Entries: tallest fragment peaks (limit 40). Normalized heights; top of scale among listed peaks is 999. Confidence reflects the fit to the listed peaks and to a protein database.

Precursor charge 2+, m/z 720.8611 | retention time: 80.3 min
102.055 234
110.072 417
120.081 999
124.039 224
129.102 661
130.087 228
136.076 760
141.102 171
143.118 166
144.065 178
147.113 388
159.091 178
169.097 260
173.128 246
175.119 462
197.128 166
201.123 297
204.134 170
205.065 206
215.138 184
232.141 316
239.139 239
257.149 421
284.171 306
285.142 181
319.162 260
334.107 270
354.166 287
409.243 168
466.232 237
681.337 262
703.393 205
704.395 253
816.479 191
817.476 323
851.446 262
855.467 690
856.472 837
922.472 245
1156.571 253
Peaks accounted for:
  147.113 y1 +K
  284.171 y2 +H
  681.337 y5 +SFY
  851.446 y7 +AV
  922.472 y8 +A
  1156.571 y10 +SF
  285.142 b2 +[Acetyl]-EL
  129.102 y1-H2O
  130.087 y1-NH3
  354.166 b3-H2O
  144.065 a1
  257.149 a2
  173.128 int(LS-CO)
  201.123 int(LS)
  102.055 immonium E
  110.072 immonium H
  120.081 immonium F
  136.076 immonium Y
Best candidate: [Acetyl]-ELSFAAVSFYHK [low]
Measured neutral mass: 1439.708 Da

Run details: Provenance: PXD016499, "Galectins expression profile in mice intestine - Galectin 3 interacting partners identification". Species: Mus musculus. Sample details: strain: C57BL/6; material: jejunum enterocytes. Protease used: trypsin. The method of fragmentation was HCD.